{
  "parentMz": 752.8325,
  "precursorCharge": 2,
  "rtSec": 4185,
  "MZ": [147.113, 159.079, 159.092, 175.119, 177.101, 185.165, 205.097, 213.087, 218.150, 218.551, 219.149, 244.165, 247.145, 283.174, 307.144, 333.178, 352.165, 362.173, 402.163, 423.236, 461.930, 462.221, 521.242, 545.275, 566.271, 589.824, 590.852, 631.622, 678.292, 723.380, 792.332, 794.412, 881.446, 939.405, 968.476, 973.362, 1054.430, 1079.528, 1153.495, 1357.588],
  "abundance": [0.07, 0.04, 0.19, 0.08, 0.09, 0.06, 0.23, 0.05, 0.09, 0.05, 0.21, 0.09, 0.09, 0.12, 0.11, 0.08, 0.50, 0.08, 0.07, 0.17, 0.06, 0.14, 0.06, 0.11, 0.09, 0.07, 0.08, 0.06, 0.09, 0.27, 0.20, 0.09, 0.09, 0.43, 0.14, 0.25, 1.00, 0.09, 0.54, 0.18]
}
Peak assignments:
ion	m/z
y1	147.113
a2	177.101
b2	205.097
y2	218.150
int FV-CO	219.149
int FV	247.145
y3	333.178
b3	352.165
int FVD	362.173
y4	462.221
y6	678.292
y7	792.332
y8	939.405
y9	1054.430
y10	1153.495
y12	1357.588
Matches:
1) FGFVDFNSEEDAK | 99%
Mods: none; Formula: C68H93N15O24; Mass error: -0.9 ppm; Share of listed intensity explained: 62%; Bonds covered: 11 of 12; From protein: Nucleolin (NCL, P19338); Location: 612-624; Organism: Homo sapiens; Peptide ends: one end was not made by the enzyme; Residues the ladder does not order: S8-E9

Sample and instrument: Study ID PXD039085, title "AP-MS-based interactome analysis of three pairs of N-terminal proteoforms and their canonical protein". Organism of origin: Homo sapiens. The sample: strain: HEK293T; material: cells (anti-FLAG pull-down from lysate); treatment: bait PAIP1-FLAG canonical (full-length). enzyme=trypsin. The instrument was Q Exactive HF, and the fragmentation method was HCD.